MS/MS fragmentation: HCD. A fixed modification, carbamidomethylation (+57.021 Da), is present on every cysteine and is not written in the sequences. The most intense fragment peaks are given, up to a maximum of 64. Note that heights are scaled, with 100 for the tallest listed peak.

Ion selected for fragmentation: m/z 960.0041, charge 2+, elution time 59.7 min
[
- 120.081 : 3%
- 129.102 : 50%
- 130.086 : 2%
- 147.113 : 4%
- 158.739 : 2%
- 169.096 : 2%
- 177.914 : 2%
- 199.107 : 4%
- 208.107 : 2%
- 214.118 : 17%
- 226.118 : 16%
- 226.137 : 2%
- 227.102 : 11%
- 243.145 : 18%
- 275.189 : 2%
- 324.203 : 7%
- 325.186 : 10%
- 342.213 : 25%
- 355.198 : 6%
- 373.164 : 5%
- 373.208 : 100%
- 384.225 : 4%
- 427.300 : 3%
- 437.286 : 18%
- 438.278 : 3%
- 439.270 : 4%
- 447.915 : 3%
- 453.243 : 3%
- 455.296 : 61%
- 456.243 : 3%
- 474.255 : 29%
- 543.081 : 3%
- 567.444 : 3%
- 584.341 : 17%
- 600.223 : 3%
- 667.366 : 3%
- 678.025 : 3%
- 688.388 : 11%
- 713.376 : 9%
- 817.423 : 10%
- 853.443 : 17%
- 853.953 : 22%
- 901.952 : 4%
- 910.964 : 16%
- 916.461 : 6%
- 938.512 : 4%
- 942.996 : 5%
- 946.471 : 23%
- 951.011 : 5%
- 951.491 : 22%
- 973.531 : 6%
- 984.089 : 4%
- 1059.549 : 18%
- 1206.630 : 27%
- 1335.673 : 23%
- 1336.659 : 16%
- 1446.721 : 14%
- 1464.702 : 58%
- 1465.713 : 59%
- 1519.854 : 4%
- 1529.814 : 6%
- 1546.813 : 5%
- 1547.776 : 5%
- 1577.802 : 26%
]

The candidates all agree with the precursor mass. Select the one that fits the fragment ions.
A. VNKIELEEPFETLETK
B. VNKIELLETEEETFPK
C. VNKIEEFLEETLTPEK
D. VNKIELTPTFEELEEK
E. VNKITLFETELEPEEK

Choice C, VNKIEEFLEETLTPEK.

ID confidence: 99%
Matched peaks:
- imm. F, 120.081
- y1-H2O, 129.102
- y1-NH3, 130.086
- y1, 147.113
- TP internal, 199.107
- b2, 214.118
- PE internal, 227.102
- NK internal, 243.145
- b3-H2O, 324.203
- b3-NH3, 325.186
- b3, 342.213
- y3-H2O, 355.198
- y3, 373.208
- a4, 427.300
- b4-H2O, 437.286
- b4-NH3, 438.278
- b4, 455.296
- y4-H2O, 456.243
- y4, 474.255
- b5, 584.341
- y6, 688.388
- b6, 713.376
- y7, 817.423
- y14++, 853.443
- y15-NH3++, 901.952
- y8, 946.471
- prec-H2O++, 951.011
- prec-NH3++, 951.491
- b8, 973.531
- y9, 1059.549
- y10, 1206.630
- y11, 1335.673
- y12-H2O, 1446.721
- y12, 1464.702
- y12 13C, 1465.713
- b13, 1546.813
- y13, 1577.802